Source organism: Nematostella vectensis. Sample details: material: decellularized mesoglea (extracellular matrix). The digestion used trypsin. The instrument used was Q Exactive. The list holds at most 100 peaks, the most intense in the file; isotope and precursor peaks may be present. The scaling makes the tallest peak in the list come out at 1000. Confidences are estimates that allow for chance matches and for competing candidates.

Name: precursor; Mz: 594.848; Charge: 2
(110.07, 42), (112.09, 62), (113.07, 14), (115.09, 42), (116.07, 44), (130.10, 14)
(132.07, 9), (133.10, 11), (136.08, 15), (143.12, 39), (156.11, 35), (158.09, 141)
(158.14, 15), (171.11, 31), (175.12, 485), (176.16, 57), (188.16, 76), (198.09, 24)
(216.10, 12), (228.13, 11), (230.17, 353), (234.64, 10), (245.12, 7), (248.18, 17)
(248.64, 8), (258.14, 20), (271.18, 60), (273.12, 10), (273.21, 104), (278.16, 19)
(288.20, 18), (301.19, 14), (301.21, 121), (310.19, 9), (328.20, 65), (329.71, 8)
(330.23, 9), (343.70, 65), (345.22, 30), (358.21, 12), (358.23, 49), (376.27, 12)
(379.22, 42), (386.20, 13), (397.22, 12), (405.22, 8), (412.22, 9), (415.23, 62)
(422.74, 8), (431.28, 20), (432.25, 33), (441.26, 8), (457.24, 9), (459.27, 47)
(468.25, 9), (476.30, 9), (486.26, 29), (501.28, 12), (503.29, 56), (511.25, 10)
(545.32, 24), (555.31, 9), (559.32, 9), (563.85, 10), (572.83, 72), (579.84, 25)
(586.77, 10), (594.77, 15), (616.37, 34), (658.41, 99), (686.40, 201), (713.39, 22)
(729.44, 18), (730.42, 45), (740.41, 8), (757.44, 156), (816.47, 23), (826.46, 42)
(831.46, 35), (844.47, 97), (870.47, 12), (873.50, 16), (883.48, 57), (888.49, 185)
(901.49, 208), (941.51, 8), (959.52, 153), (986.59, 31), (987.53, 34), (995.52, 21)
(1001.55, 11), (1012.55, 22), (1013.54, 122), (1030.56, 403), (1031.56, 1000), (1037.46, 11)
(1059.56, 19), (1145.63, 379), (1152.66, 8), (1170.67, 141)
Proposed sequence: [TMT6plex]-AGTNIASGLR
Probability correct: 99%
Modifications: a TMT 6/10/11-plex tag on the N-terminus
Chemical formula: C47[13C]4H90N15[15N]O16
Matched intensity: 49%
From protein: Adenylyl cyclase-associated protein (NEMVEDRAFT_v1g161560, A7RQH5)
Position in protein: 260-269
Measured neutral mass: 1187.681 Da
Residues the ladder does not order: none
Explained peaks:
ion	m/z
y1 +R	175.12
y2 +L	288.20
y3 +G	345.22
y4 +S	432.25
y5 +A	503.29
y6 +I	616.37
y7 +N	730.42
y8 +T	831.46
y9 +G	888.49
b1 +[TMT6plex]-A	301.21
b2 +G	358.23
b3 +T	459.27
b5 +NI	686.40
b6 +A	757.44
b7 +S	844.47
b8 +G	901.49
y1-NH3	158.09
y2-NH3	271.18
y3-NH3	328.20
y4-NH3	415.23
y5-NH3	486.26
y7-NH3	713.39
y9-H2O	870.47
b3-H2O	441.26
b4-H2O	555.31
b6-NH3	740.41
b7-H2O	826.46
b8-H2O	883.48
a1	273.21
a2	330.23
a3	431.28
a5	658.41
a6	729.44
a7	816.47
a8	873.50
internal-ASG-H2O	198.09
internal-ASG	216.10
internal-SGL	258.14
internal-GTN	273.12
internal-GTNI	386.20
imm(R-NH3)	112.09
whole tag	230.17